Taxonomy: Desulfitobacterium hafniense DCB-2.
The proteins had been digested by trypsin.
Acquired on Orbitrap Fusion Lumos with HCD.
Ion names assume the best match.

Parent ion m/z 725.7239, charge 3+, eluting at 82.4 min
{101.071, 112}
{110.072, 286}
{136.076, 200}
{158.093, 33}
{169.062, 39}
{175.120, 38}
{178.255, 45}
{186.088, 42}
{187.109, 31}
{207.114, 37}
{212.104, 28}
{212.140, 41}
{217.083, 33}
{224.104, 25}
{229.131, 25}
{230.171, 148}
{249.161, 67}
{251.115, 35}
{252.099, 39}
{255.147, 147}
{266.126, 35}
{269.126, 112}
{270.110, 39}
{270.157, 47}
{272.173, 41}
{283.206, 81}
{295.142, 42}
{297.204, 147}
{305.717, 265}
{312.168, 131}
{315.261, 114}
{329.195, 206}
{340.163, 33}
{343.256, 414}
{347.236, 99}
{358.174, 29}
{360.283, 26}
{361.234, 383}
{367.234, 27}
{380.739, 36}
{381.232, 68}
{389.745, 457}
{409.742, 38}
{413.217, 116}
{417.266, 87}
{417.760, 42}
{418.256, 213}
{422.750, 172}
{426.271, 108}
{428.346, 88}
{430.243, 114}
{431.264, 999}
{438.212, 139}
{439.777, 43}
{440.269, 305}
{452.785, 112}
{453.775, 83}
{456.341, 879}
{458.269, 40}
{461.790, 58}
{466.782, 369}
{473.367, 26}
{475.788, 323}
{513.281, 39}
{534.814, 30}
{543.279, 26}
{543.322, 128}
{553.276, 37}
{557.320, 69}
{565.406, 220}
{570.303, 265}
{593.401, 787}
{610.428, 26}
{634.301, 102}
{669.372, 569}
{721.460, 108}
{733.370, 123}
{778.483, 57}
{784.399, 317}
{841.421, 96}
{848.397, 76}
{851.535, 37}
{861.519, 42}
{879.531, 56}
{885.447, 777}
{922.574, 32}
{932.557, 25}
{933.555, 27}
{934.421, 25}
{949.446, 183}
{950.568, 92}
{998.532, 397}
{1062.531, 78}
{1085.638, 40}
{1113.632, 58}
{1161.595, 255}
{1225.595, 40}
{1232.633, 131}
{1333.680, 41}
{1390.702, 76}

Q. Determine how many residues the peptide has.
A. Residues: 18.

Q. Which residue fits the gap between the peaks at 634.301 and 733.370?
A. The peaks are 99.069 apart, matching valine (V) with residue mass 99.068.

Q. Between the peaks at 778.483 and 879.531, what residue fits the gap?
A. Observed 101.048, residue mass 101.048, matched to threonine (T).

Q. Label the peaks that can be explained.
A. {"175.120": "y1 +R", "272.173": "y2 +P", "329.195": "y3 +G", "430.243": "y4 +T", "634.301": "y6 +GM(+15.99)", "733.370": "y7 +V", "848.397": "y8 +D", "949.446": "y9 +T", "1062.531": "y10 +I", "1225.595": "y11 +Y", "343.256": "b1 +(+229.16)-L", "456.341": "b2 +L", "593.401": "b3 +H", "297.204": "b3++", "721.460": "b4 +Q", "361.234": "b4++", "778.483": "b5 +G", "389.745": "b5++", "879.531": "b6 +T", "440.269": "b6++", "950.568": "b7 +A", "475.788": "b7++", "1113.632": "b8 +Y", "557.320": "b8++", "158.093": "y1-NH3", "255.147": "y2-NH3", "312.168": "y3-NH3", "413.217": "y4-NH3", "207.114": "y4-NH3++", "513.281": "y5-CH4SO", "570.303": "y6-CH4SO", "669.372": "y7-CH4SO", "784.399": "y8-CH4SO", "885.447": "y9-CH4SO", "998.532": "y10-CH4SO", "1161.595": "y11-CH4SO", "1232.633": "y12-CH4SO", "1333.680": "y13-CH4SO", "1390.702": "y14-CH4SO", "380.739": "b5-H2O++", "381.232": "b5-NH3++", "861.519": "b6-H2O", "431.264": "b6-H2O++", "932.557": "b7-H2O", "466.782": "b7-H2O++", "315.261": "a1", "428.346": "a2", "565.406": "a3", "851.535": "a6", "922.574": "a7", "1085.638": "a8", "186.088": "internal QG", "217.083": "internal TD", "266.126": "internal HQ", "358.174": "internal QGTA", "101.071": "imm Q", "110.072": "imm H", "136.076": "imm Y", "230.171": "cleaved tag", "933.555": "b7-H2O iso1"}

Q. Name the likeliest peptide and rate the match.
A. (+229.16)-LLHQGTAYITDVGM(+15.99)TGPR
Confidence: secure